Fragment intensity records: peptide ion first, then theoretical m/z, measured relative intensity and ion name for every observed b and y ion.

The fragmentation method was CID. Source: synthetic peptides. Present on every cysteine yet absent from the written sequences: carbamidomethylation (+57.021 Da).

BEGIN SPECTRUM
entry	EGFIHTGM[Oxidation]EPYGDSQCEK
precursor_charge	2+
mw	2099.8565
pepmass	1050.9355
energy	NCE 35
| MZ | height | label |
| --- | --- | --- |
| 436.186 | 0.050 | y3 |
| 509.719 | 0.030 | b9++ |
| 651.277 | 0.719 | y5 |
| 685.330 | 0.290 | b6 |
| 742.352 | 0.124 | b7 |
| 766.304 | 0.121 | y6 |
| 823.325 | 0.288 | y7 |
| 827.827 | 0.298 | y14++ |
| 884.369 | 0.202 | y15++ |
| 889.387 | 0.085 | b8 |
| 913.361 | 0.176 | b16++ |
| 977.883 | 0.108 | b17++ |
| 986.388 | 1.000 | y8 |
| 986.414 | 1.000 | y17++ |
| 1083.441 | 0.617 | y9 |
| 1278.546 | 0.119 | b11 |
| 1359.519 | 0.113 | y11 |
| 1450.594 | 0.456 | b13 |
| 1517.588 | 0.393 | y13 |
| 1654.647 | 0.217 | y14 |
| 1825.716 | 0.034 | b16 |
END SPECTRUM

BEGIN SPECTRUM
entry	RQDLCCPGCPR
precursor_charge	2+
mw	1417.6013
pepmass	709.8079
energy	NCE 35
| MZ | height | label |
| --- | --- | --- |
| 272.172 | 0.108 | y2 |
| 285.167 | 0.050 | b2 |
| 337.158 | 0.032 | b5++ |
| 400.194 | 0.692 | b3 |
| 417.173 | 0.007 | b6++ |
| 432.202 | 0.076 | y3 |
| 453.673 | 0.028 | y7++ |
| 489.224 | 0.140 | y4 |
| 494.210 | 0.080 | b8++ |
| 510.215 | 0.021 | y8++ |
| 513.278 | 0.128 | b4 |
| 567.728 | 0.033 | y9++ |
| 574.226 | 0.037 | b9++ |
| 586.277 | 0.367 | y5 |
| 631.757 | 0.028 | y10++ |
| 673.309 | 0.181 | b5 |
| 746.307 | 0.142 | y6 |
| 833.339 | 0.328 | b6 |
| 906.338 | 0.103 | y7 |
| 930.392 | 0.025 | b7 |
| 987.414 | 0.104 | b8 |
| 1019.422 | 1.000 | y8 |
| 1134.449 | 0.172 | y9 |
| 1147.444 | 0.274 | b9 |
| 1244.497 | 0.043 | b10 |
| 1262.507 | 0.202 | y10 |
END SPECTRUM

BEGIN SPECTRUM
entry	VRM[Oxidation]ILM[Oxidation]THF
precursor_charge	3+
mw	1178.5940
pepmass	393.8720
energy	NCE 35
| MZ | height | label |
| --- | --- | --- |
| 128.592 | 0.024 | b2++ |
| 152.076 | 0.050 | y2++ |
| 166.086 | 0.800 | y1 |
| 202.110 | 0.189 | b3++ |
| 256.177 | 0.090 | b2 |
| 258.652 | 0.147 | b4++ |
| 276.118 | 0.088 | y4++ |
| 303.145 | 0.166 | y2 |
| 315.194 | 0.470 | b5++ |
| 332.660 | 0.159 | y5++ |
| 388.712 | 0.021 | b6++ |
| 389.202 | 0.021 | y6++ |
| 403.212 | 0.061 | b3 |
| 404.193 | 0.195 | y3 |
| 439.235 | 0.038 | b7++ |
| 462.720 | 0.032 | y7++ |
| 507.765 | 1.000 | b8++ |
| 516.296 | 0.814 | b4 |
| 540.770 | 0.119 | y8++ |
| 629.380 | 0.153 | b5 |
| 664.312 | 0.107 | y5 |
| 776.416 | 0.003 | b6 |
| 777.396 | 0.022 | y6 |
| 924.432 | 0.018 | y7 |
END SPECTRUM

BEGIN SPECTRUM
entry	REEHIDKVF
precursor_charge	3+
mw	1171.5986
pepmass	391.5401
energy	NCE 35
| MZ | height | label |
| --- | --- | --- |
| 166.086 | 0.320 | y1 |
| 197.128 | 0.001 | y3++ |
| 208.100 | 0.007 | b3++ |
| 254.642 | 0.020 | y4++ |
| 265.155 | 0.048 | y2 |
| 276.630 | 0.427 | b4++ |
| 286.151 | 0.215 | b2 |
| 311.184 | 0.119 | y5++ |
| 333.172 | 0.070 | b5++ |
| 379.713 | 0.110 | y6++ |
| 390.685 | 0.003 | b6++ |
| 393.250 | 0.008 | y3 |
| 415.194 | 0.227 | b3 |
| 444.235 | 0.095 | y7++ |
| 454.733 | 0.511 | b7++ |
| 504.267 | 1.000 | b8++ |
| 508.277 | 0.264 | y4 |
| 552.253 | 0.419 | b4 |
| 621.361 | 0.164 | y5 |
| 665.337 | 0.078 | b5 |
| 758.420 | 0.001 | y6 |
| 780.363 | 0.099 | b6 |
| 887.462 | 0.001 | y7 |
| 908.458 | 0.004 | b7 |
END SPECTRUM

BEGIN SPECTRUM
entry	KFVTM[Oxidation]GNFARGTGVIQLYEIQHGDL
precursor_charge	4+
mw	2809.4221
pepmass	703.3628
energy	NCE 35
| MZ | height | label |
| --- | --- | --- |
| 221.108 | 0.006 | y4++ |
| 238.647 | 0.003 | b4++ |
| 247.129 | 0.021 | y2 |
| 276.171 | 0.016 | b2 |
| 285.138 | 0.006 | y5++ |
| 304.150 | 0.015 | y3 |
| 312.165 | 0.034 | b5++ |
| 341.680 | 0.024 | y6++ |
| 375.239 | 0.010 | b3 |
| 390.203 | 0.007 | b10+++ |
| 397.697 | 0.035 | b7++ |
| 406.201 | 0.023 | y7++ |
| 409.210 | 0.006 | b11+++ |
| 441.209 | 0.153 | y4 |
| 461.899 | 0.020 | b13+++ |
| 471.231 | 0.019 | b8++ |
| 476.287 | 0.022 | b4 |
| 487.733 | 0.112 | y8++ |
| 494.922 | 0.039 | b14+++ |
| 532.617 | 0.188 | b15+++ |
| 544.275 | 0.098 | y9++ |
| 569.268 | 0.154 | y5 |
| 575.303 | 0.379 | b16+++ |
| 584.800 | 0.035 | b10++ |
| 600.320 | 0.050 | y16+++ |
| 608.304 | 0.113 | y10++ |
| 612.998 | 0.847 | b17+++ |
| 613.311 | 0.847 | b11++ |
| 623.322 | 0.076 | b5 |
| 680.344 | 0.137 | b6 |
| 682.352 | 0.365 | y6 |
| 692.346 | 0.115 | b13++ |
| 710.366 | 0.127 | b19+++ |
| 711.036 | 0.153 | y19+++ |
| 714.380 | 0.024 | y12++ |
| 741.880 | 0.689 | b14++ |
| 742.891 | 0.202 | y13++ |
| 748.061 | 0.324 | b20+++ |
| 790.747 | 0.199 | b21+++ |
| 793.415 | 0.071 | y14++ |
| 794.387 | 0.043 | b7 |
| 798.422 | 0.524 | b15++ |
| 811.394 | 0.294 | y7 |
| 812.737 | 0.136 | y22+++ |
| 836.434 | 0.324 | b22+++ |
| 845.760 | 0.117 | y23+++ |
| 855.441 | 0.422 | b23+++ |
| 862.451 | 1.000 | b16++ |
| 918.993 | 0.729 | b17++ |
| 935.495 | 0.036 | y17++ |
| 941.455 | 0.054 | b8 |
| 974.458 | 0.328 | y8 |
| 1000.525 | 0.114 | b18++ |
| 1012.492 | 0.021 | b9 |
| 1065.046 | 0.348 | b19++ |
| 1066.050 | 0.162 | y19++ |
| 1087.542 | 0.098 | y9 |
| 1094.561 | 0.006 | y20++ |
| 1121.588 | 0.011 | b20++ |
| 1168.079 | 0.002 | y21++ |
| 1168.593 | 0.002 | b10 |
| 1185.617 | 0.004 | b21++ |
| 1215.600 | 0.012 | y10 |
| 1218.602 | 0.011 | y22++ |
| 1225.615 | 0.002 | b11 |
| 1268.137 | 0.001 | y23++ |
| 1282.658 | 0.001 | b23++ |
| 1326.662 | 0.002 | b12 |
| 1328.684 | 0.001 | y11 |
| 1383.684 | 0.001 | b13 |
END SPECTRUM

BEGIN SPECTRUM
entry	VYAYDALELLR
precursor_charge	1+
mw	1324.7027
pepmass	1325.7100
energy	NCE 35
| MZ | height | label |
| --- | --- | --- |
| 401.287 | 0.036 | y3 |
| 530.330 | 0.017 | y4 |
| 612.266 | 0.005 | b5 |
| 643.414 | 0.029 | y5 |
| 683.304 | 0.029 | b6 |
| 714.451 | 1.000 | y6 |
| 796.388 | 0.031 | b7 |
| 829.478 | 0.069 | y7 |
| 925.430 | 0.037 | b8 |
| 992.541 | 0.026 | y8 |
| 1038.514 | 0.057 | b9 |
| 1063.578 | 0.074 | y9 |
| 1151.598 | 0.014 | b10 |
| 1226.642 | 0.020 | y10 |
END SPECTRUM

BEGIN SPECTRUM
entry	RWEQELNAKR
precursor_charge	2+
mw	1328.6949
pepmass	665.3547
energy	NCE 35
| MZ | height | label |
| --- | --- | --- |
| 301.193 | 0.002 | y5++ |
| 303.214 | 0.019 | y2 |
| 343.188 | 0.058 | b2 |
| 374.251 | 0.040 | y3 |
| 421.711 | 0.005 | b6++ |
| 429.743 | 0.006 | y7++ |
| 472.230 | 0.192 | b3 |
| 488.294 | 0.033 | y4 |
| 494.265 | 0.005 | y8++ |
| 578.299 | 0.014 | b9++ |
| 587.304 | 0.116 | y9++ |
| 600.289 | 0.070 | b4 |
| 601.378 | 0.342 | y5 |
| 729.331 | 0.261 | b5 |
| 730.421 | 0.118 | y6 |
| 842.416 | 0.086 | b6 |
| 858.479 | 0.279 | y7 |
| 956.458 | 0.088 | b7 |
| 987.522 | 0.090 | y8 |
| 1027.496 | 0.088 | b8 |
| 1155.591 | 1.000 | b9 |
| 1173.601 | 0.195 | y9 |
END SPECTRUM

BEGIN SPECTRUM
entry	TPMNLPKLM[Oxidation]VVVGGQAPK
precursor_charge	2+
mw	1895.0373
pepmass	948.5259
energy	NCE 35
| MZ | height | label |
| --- | --- | --- |
| 315.203 | 0.088 | y3 |
| 330.148 | 0.043 | b3 |
| 443.261 | 0.091 | y4 |
| 444.191 | 0.140 | b4 |
| 500.283 | 0.117 | y5 |
| 501.276 | 0.073 | y10++ |
| 557.275 | 0.418 | b5 |
| 557.304 | 0.418 | y6 |
| 571.309 | 0.043 | b10++ |
| 620.843 | 0.072 | b11++ |
| 654.328 | 0.055 | b6 |
| 656.373 | 0.235 | y7 |
| 670.377 | 0.237 | b12++ |
| 670.392 | 0.237 | y13++ |
| 698.888 | 0.046 | b13++ |
| 727.399 | 0.136 | b14++ |
| 755.441 | 0.363 | y8 |
| 782.423 | 0.170 | b7 |
| 783.955 | 0.448 | y15++ |
| 791.428 | 0.171 | b15++ |
| 826.947 | 0.337 | b16++ |
| 849.476 | 0.538 | y16++ |
| 854.509 | 0.282 | y9 |
| 875.473 | 0.337 | b17++ |
| 895.507 | 0.466 | b8 |
| 898.002 | 0.234 | y17++ |
| 1001.545 | 0.098 | y10 |
| 1042.542 | 0.135 | b9 |
| 1114.629 | 0.161 | y11 |
| 1141.611 | 0.234 | b10 |
| 1240.679 | 0.139 | b11 |
| 1242.724 | 0.129 | y12 |
| 1339.748 | 1.000 | b12 |
| 1339.777 | 1.000 | y13 |
| 1396.769 | 0.055 | b13 |
| 1452.861 | 0.043 | y14 |
| 1453.791 | 0.065 | b14 |
| 1566.904 | 0.067 | y15 |
| 1581.849 | 0.128 | b15 |
| 1652.886 | 0.243 | b16 |
| 1697.944 | 0.016 | y16 |
| 1749.939 | 0.042 | b17 |
END SPECTRUM

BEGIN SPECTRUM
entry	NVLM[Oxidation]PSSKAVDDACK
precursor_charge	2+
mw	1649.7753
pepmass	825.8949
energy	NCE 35
| MZ | height | label |
| --- | --- | --- |
| 307.143 | 0.039 | y2 |
| 327.203 | 0.124 | b3 |
| 378.181 | 0.136 | y3 |
| 389.674 | 0.040 | y7++ |
| 437.229 | 0.094 | b8++ |
| 474.238 | 0.121 | b4 |
| 493.208 | 0.288 | y4 |
| 497.237 | 0.029 | y9++ |
| 522.281 | 0.024 | b10++ |
| 571.291 | 0.029 | b5 |
| 589.280 | 0.148 | y11++ |
| 608.234 | 0.093 | y5 |
| 637.308 | 0.057 | b12++ |
| 658.323 | 0.075 | b6 |
| 662.797 | 0.175 | y12++ |
| 672.827 | 0.055 | b13++ |
| 707.303 | 0.075 | y6 |
| 719.339 | 0.389 | y13++ |
| 752.842 | 0.109 | b14++ |
| 768.873 | 0.087 | y14++ |
| 778.340 | 0.166 | y7 |
| 873.450 | 0.021 | b8 |
| 906.435 | 0.043 | y8 |
| 944.487 | 0.042 | b9 |
| 993.467 | 0.062 | y9 |
| 1043.555 | 0.058 | b10 |
| 1080.499 | 0.067 | y10 |
| 1158.582 | 0.225 | b11 |
| 1177.552 | 1.000 | y11 |
| 1273.609 | 0.121 | b12 |
| 1324.587 | 0.110 | y12 |
| 1344.646 | 0.034 | b13 |
| 1437.671 | 0.028 | y13 |
| 1504.677 | 0.044 | b14 |
| 1536.740 | 0.002 | y14 |
END SPECTRUM

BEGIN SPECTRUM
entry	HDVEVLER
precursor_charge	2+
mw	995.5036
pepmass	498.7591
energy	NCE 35
| MZ | height | label |
| --- | --- | --- |
| 253.093 | 0.719 | b2 |
| 258.661 | 0.001 | y4++ |
| 290.640 | 0.001 | b5++ |
| 304.162 | 0.044 | y2 |
| 323.182 | 0.001 | y5++ |
| 352.162 | 0.134 | b3 |
| 411.703 | 0.001 | b7++ |
| 417.246 | 0.132 | y3 |
| 430.230 | 0.001 | y7++ |
| 481.204 | 0.161 | b4 |
| 516.314 | 0.281 | y4 |
| 580.273 | 0.099 | b5 |
| 645.357 | 0.544 | y5 |
| 693.357 | 0.077 | b6 |
| 744.425 | 1.000 | y6 |
| 822.399 | 0.124 | b7 |
| 859.452 | 0.839 | y7 |
END SPECTRUM

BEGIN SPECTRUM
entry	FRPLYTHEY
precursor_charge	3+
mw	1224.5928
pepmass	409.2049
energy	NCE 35
| MZ | height | label |
| --- | --- | --- |
| 152.592 | 0.006 | b2++ |
| 182.081 | 0.132 | y1 |
| 201.118 | 0.004 | b3++ |
| 257.660 | 0.144 | b4++ |
| 275.119 | 0.095 | y4++ |
| 304.177 | 0.233 | b2 |
| 311.124 | 0.047 | y2 |
| 339.192 | 0.780 | b5++ |
| 356.650 | 0.313 | y5++ |
| 401.230 | 0.027 | b3 |
| 413.193 | 0.001 | y6++ |
| 448.183 | 0.074 | y3 |
| 458.245 | 0.109 | b7++ |
| 461.719 | 0.188 | y7++ |
| 514.314 | 0.998 | b4 |
| 522.767 | 0.406 | b8++ |
| 539.769 | 0.085 | y8++ |
| 549.230 | 1.000 | y4 |
| 677.377 | 0.056 | b5 |
| 712.294 | 0.288 | y5 |
| 778.425 | 0.003 | b6 |
| 825.378 | 0.004 | y6 |
| 922.430 | 0.001 | y7 |
END SPECTRUM

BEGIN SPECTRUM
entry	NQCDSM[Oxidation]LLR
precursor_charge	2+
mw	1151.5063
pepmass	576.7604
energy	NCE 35
| MZ | height | label |
| --- | --- | --- |
| 175.119 | 0.168 | y1 |
| 243.109 | 0.220 | b2 |
| 288.203 | 0.141 | y2 |
| 318.181 | 0.068 | y5++ |
| 401.287 | 0.193 | y3 |
| 403.139 | 0.237 | b3 |
| 455.710 | 0.075 | y7++ |
| 518.166 | 0.342 | b4 |
| 519.739 | 0.378 | y8++ |
| 548.323 | 0.421 | y4 |
| 605.198 | 0.070 | b5 |
| 635.354 | 0.162 | y5 |
| 750.381 | 0.410 | y6 |
| 752.234 | 0.086 | b6 |
| 865.318 | 0.120 | b7 |
| 910.412 | 1.000 | y7 |
| 978.402 | 0.129 | b8 |
| 1038.471 | 0.007 | y8 |
END SPECTRUM

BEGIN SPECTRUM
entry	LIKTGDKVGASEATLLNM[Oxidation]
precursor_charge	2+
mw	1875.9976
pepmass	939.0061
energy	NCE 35
| MZ | height | label |
| --- | --- | --- |
| 280.096 | 0.086 | y2 |
| 355.270 | 0.026 | b3 |
| 393.180 | 0.165 | y3 |
| 456.318 | 0.053 | b4 |
| 492.298 | 0.009 | b10++ |
| 506.264 | 0.091 | y4 |
| 513.340 | 0.024 | b5 |
| 600.335 | 0.014 | b12++ |
| 607.312 | 0.089 | y5 |
| 625.326 | 0.016 | y12++ |
| 628.366 | 0.256 | b6 |
| 635.854 | 0.031 | b13++ |
| 678.349 | 0.086 | y6 |
| 686.378 | 0.139 | b14++ |
| 711.351 | 0.049 | y14++ |
| 742.920 | 0.325 | b15++ |
| 756.461 | 0.238 | b7 |
| 799.462 | 0.468 | b16++ |
| 807.392 | 0.030 | y7 |
| 825.922 | 0.450 | y16++ |
| 855.530 | 0.306 | b8 |
| 856.483 | 1.000 | b17++ |
| 882.464 | 0.050 | y17++ |
| 894.424 | 0.136 | y8 |
| 912.551 | 0.147 | b9 |
| 965.461 | 0.038 | y9 |
| 983.588 | 0.260 | b10 |
| 1022.482 | 0.132 | y10 |
| 1070.620 | 0.099 | b11 |
| 1121.551 | 0.089 | y11 |
| 1199.663 | 0.210 | b12 |
| 1249.646 | 0.265 | y12 |
| 1270.700 | 0.240 | b13 |
| 1364.673 | 0.020 | y13 |
| 1371.748 | 0.249 | b14 |
| 1421.694 | 0.083 | y14 |
| 1484.832 | 0.403 | b15 |
| 1522.742 | 0.156 | y15 |
| 1597.916 | 0.435 | b16 |
| 1650.837 | 0.013 | y16 |
| 1711.959 | 0.015 | b17 |
END SPECTRUM

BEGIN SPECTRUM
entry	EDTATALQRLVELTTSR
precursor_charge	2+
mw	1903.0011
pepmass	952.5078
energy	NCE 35
| MZ | height | label |
| --- | --- | --- |
| 346.124 | 0.007 | b3 |
| 363.199 | 0.006 | y3 |
| 417.162 | 0.003 | b4 |
| 459.766 | 0.007 | y8++ |
| 464.246 | 0.018 | y4 |
| 493.749 | 0.003 | b9++ |
| 518.209 | 0.008 | b5 |
| 537.817 | 0.007 | y9++ |
| 550.291 | 0.006 | b10++ |
| 577.330 | 0.144 | y5 |
| 589.246 | 0.009 | b6 |
| 601.846 | 0.011 | y10++ |
| 658.388 | 0.019 | y11++ |
| 664.346 | 0.012 | b12++ |
| 693.907 | 0.025 | y12++ |
| 702.330 | 0.012 | b7 |
| 706.373 | 0.052 | y6 |
| 744.431 | 0.019 | y13++ |
| 771.412 | 0.013 | b14++ |
| 779.949 | 0.023 | y14++ |
| 805.441 | 0.048 | y7 |
| 821.936 | 0.080 | b15++ |
| 830.389 | 1.000 | b8 |
| 830.473 | 1.000 | y15++ |
| 865.452 | 0.018 | b16++ |
| 887.987 | 0.202 | y16++ |
| 918.525 | 0.087 | y8 |
| 986.490 | 0.027 | b9 |
| 1074.627 | 0.009 | y9 |
| 1099.574 | 0.017 | b10 |
| 1198.643 | 0.049 | b11 |
| 1202.685 | 0.014 | y10 |
| 1315.769 | 0.014 | y11 |
| 1327.685 | 0.147 | b12 |
| 1386.806 | 0.008 | y12 |
| 1440.769 | 0.030 | b13 |
| 1487.854 | 0.001 | y13 |
| 1541.817 | 0.021 | b14 |
| 1558.891 | 0.001 | y14 |
| 1642.865 | 0.008 | b15 |
| 1659.939 | 0.011 | y15 |
| 1729.897 | 0.020 | b16 |
| 1774.966 | 0.006 | y16 |
END SPECTRUM